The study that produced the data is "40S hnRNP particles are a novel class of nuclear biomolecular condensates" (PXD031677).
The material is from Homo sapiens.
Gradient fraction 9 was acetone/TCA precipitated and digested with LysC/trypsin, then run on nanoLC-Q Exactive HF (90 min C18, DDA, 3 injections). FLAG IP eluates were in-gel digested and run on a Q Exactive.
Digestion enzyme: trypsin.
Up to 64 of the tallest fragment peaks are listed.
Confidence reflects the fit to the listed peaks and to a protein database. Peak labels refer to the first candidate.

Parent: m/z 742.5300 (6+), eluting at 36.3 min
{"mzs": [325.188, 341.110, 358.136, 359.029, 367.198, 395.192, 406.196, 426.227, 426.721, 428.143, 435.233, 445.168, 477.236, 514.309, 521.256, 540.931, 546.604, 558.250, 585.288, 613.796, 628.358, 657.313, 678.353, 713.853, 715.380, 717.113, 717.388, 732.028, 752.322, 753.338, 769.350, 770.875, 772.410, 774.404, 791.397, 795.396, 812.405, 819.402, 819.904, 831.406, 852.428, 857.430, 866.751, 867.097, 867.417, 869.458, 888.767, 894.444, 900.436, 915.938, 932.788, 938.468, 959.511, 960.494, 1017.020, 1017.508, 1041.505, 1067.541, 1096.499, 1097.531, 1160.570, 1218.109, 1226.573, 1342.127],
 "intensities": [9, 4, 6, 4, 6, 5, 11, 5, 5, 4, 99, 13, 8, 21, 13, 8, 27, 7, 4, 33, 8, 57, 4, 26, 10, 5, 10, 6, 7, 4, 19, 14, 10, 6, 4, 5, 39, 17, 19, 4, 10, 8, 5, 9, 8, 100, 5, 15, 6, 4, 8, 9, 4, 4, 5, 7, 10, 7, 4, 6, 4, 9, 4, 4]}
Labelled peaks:
  514.309 y4
  628.358 y5
  715.380 y6
  772.410 y7
  869.458 y8
  435.233 y8++
  1041.505 y10
  521.256 y10++
  585.288 y11++
  1226.573 y12
  613.796 y12++
  657.313 y13++
  713.853 y14++
  770.875 y15++
  819.402 y16++
  546.604 y16+++
  406.196 b3
  477.236 b4
  959.511 b16++
  1017.020 b17++
  678.353 b17+++
  1067.541 b18++
  1218.109 b20++
  812.405 b20+++
  866.751 b21+++
  900.436 b22+++
  852.428 y8-NH3
  426.227 y8-H2O++
  426.721 y8-NH3++
  867.417 y17-H2O++
  325.188 internal PNL
  358.136 internal NDQ
  819.904 y16++ isotope
Putative peptide: IEYAKPTRLNVFKNDQDTWDYTNPNLSGQGDPGSNPNKR, probability 99%
Share of listed intensity explained: 75%
Bond coverage: 20 of 38
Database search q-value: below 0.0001
Organism: Homo sapiens
Order taken from the database: I1-Y3, K5-Q16, W19-D20, G30-D31, P36-R39